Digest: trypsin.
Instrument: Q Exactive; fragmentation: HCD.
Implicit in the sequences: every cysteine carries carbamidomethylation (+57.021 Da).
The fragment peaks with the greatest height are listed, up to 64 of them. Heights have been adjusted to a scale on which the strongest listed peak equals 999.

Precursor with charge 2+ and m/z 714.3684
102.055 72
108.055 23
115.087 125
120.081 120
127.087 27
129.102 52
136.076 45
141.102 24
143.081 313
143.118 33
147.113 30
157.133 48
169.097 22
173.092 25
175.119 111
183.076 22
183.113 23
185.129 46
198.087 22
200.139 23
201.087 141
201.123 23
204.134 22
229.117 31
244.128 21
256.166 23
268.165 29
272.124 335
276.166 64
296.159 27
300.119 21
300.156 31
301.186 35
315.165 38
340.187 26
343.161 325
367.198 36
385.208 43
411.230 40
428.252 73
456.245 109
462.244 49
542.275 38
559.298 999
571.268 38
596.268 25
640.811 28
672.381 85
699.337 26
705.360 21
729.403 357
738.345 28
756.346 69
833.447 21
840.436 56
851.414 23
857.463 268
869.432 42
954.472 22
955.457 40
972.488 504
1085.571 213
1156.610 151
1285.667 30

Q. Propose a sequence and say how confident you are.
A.
1) AAEALDQGLPWTR (prob. 99%)

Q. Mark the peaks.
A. 102.06 = immonium E | 115.09 = a(2)+ | 143.08 = b(2)+ | 157.13 = int(AL-CO) | 173.09 = int(AE-CO) | 175.12 = y(1)+ | 183.08 = int(AE-H2O) | 185.13 = int(AL) | 201.09 = int(AE) | 201.12 = int(LD-CO) | 229.12 = int(LD) | 244.13 = a(3)+ | 268.17 = int(GLP) | 272.12 = b(3)+ | 276.17 = y(2)+ | 300.16 = int(ALD) | 315.17 = a(4)+ | 343.16 = b(4)+ | 385.21 = int(AEAL) | 428.25 = a(5)+ | 456.25 = b(5)+ | 462.24 = y(3)+ | 542.28 = y(4)-NH3+ | 559.30 = y(4)+ | 571.27 = b(6)+ | 672.38 = y(5)+ | 699.34 = b(7)+ | 705.36 = prec-H2O++ | 729.40 = y(6)+ | 738.35 = b(8)-H2O+ | 756.35 = b(8)+ | 840.44 = y(7)-NH3+ | 857.46 = y(7)+ | 869.43 = b(9)+ | 954.47 = y(8)-H2O+ | 955.46 = y(8)-NH3+ | 972.49 = y(8)+ | 1085.57 = y(9)+ | 1156.61 = y(10)+